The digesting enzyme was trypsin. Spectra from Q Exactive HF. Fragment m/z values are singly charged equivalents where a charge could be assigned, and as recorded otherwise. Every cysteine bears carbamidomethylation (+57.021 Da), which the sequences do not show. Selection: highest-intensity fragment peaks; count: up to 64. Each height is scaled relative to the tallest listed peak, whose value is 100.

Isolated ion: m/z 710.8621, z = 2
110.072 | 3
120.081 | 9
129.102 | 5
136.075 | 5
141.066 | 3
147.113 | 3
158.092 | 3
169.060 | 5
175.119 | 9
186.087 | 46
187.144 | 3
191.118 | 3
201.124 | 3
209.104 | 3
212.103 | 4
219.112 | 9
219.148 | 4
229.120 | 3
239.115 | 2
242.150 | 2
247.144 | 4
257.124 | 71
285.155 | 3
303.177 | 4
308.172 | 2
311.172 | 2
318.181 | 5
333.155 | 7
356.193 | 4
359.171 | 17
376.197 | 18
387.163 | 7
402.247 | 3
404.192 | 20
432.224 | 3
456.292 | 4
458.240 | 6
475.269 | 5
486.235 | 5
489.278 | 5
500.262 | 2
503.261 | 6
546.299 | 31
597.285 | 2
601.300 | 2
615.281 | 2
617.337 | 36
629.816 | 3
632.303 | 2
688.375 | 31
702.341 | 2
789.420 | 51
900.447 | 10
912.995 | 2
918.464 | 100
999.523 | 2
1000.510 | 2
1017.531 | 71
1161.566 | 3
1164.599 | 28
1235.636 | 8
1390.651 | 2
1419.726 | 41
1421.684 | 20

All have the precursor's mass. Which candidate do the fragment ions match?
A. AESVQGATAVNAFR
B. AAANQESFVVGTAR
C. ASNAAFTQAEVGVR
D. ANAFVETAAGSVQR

The answer is D. Matched b and y ions: 1 for A, 1 for B, 1 for C and 17 for D.

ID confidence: 99%
Assigned peaks: 918.46: y9; 257.12: b3; 1017.53: y10; 789.42: y8; 186.09: b2; 617.34: y6; 546.30: y5; 688.38: y7; 1164.60: y11; 404.19: b4; 376.20: a4; 900.45: y9-H2O; 175.12: y1; 219.11: int(AF); 120.08: immonium F; 1235.64: y12; 387.16: b4-NH3; 333.16: int(NAF); 503.26: b5; 489.28: y4; 486.24: b5-NH3; 169.06: b2-NH3; 475.27: a5; 318.18: int(AFV); 303.18: y2; 219.15: int(FV-CO); 247.14: int(FV); 158.09: a2; 432.22: int(NAFV); 191.12: int(AF-CO); 229.12: int(VE); 201.12: int(VE-CO); 402.25: y3; 999.52: y10-H2O; 239.12: b3-H2O; 632.30: b6; 615.28: b6-NH3; 1000.51: y10-NH3; 500.26: y10-H2O++